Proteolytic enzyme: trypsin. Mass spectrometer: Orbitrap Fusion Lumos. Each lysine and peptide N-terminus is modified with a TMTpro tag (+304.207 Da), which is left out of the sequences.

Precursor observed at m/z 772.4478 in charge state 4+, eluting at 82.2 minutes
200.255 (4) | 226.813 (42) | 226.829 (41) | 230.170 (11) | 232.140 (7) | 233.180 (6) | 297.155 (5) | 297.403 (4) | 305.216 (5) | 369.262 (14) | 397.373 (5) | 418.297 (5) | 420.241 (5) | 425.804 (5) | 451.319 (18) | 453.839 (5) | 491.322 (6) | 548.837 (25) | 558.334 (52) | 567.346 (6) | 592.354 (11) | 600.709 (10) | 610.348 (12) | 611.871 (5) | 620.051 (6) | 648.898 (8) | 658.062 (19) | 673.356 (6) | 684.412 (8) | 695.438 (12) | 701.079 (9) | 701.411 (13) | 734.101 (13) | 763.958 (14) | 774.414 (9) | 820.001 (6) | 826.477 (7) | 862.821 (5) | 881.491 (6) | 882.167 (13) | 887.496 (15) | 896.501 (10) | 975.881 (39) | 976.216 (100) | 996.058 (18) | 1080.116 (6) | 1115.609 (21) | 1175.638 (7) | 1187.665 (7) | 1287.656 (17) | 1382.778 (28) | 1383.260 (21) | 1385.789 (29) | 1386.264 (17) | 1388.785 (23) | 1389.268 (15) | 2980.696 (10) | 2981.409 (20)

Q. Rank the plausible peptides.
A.
* KLMDSIAKGDEVLTN[Deamidated]GGLVGR (prob. 0.99)

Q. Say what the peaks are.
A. 232.140 [y2] | 558.334 [y6] | 673.356 [y7] | 774.414 [y8] | 887.496 [y9] | 1115.609 [y11] | 1287.656 [y13] | 996.058 [y17++] | 1175.638 [y20++] | 369.262 [b1++] | 425.804 [b2++] | 491.322 [b3++] | 548.837 [b4++] | 592.354 [b5++] | 648.898 [b6++] | 684.412 [b7++] | 600.709 [b8+++] | 658.062 [b10+++] | 701.079 [b11+++] | 734.101 [b12+++] | 862.821 [b16+++] | 305.216 [intact tag] | 701.411 [b11+++ 13C]

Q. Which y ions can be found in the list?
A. y2, y6, y7, y8, y9, y11, y13, y17 and y20.

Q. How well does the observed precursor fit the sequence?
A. Taking 772.4480 as the calculated m/z, the error equals -0.2 ppm.